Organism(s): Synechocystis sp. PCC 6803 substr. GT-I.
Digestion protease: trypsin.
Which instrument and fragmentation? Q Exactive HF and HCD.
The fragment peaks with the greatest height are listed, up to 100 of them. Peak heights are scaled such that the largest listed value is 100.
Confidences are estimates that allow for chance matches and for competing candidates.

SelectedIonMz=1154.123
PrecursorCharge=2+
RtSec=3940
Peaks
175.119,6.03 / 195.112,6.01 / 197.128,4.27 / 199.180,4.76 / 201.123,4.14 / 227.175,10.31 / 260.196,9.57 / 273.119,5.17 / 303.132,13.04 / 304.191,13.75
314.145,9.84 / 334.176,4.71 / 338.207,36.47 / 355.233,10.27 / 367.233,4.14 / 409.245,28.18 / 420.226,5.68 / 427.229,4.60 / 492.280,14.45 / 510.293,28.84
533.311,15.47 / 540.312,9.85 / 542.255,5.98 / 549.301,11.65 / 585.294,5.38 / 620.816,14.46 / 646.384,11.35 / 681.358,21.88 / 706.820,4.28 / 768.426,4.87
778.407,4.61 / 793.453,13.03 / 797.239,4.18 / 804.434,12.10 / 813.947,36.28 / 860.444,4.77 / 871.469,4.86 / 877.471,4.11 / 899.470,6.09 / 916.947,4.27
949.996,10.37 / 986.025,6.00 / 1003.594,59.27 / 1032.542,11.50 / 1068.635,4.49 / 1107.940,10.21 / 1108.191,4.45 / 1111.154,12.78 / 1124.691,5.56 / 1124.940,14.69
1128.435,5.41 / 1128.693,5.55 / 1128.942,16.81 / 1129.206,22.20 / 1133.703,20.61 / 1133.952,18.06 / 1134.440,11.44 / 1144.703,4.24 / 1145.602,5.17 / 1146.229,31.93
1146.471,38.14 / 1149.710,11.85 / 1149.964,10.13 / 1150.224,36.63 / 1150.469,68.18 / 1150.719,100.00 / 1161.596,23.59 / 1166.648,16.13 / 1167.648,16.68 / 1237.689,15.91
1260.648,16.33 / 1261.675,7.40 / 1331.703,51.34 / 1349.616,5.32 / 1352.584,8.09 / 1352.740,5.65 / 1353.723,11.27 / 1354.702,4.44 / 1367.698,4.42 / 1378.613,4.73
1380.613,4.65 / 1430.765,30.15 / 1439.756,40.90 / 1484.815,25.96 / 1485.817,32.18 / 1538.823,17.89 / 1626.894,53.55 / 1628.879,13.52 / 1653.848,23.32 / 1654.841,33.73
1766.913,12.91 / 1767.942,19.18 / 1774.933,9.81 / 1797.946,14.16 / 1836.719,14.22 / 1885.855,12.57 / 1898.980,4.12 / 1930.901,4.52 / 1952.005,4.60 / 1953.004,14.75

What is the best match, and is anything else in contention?
1. [-17.0265]-QLLATGNPVVAVELDRDLC[+57.0215]LK (prob. 0.99)

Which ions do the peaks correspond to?
y14: 1626.894
y11: 1331.703
b3: 338.207
y14(2+): 813.947
b15-H2O: 1485.817
y12: 1430.765
b5: 510.293
b4: 409.245
y9: 1161.596
b7: 681.358
y10: 1260.648
y4: 533.311
y18-NH3: 1953.004
b5-H2O: 492.280
y16: 1797.946
y6: 804.434
b6-H2O: 549.301
y8: 1032.542
y17(2+): 949.996
b17: 1774.933
y2: 260.196
y16(2+): 899.470
y3: 420.226
prec-NH3(2+): 1145.602
int. TGN: 273.119
b9-NH3: 860.444
b8: 778.407
y18-H2O: 1952.005
a2: 197.128
int. PVVA: 367.233
y17: 1898.980
b9: 877.471

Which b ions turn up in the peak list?
b3, b4, b5, b7, b8, b9 and b17.

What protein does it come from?
Ribosomal RNA small subunit methyltransferase A (rsmA, P72666), residues 56 to 76.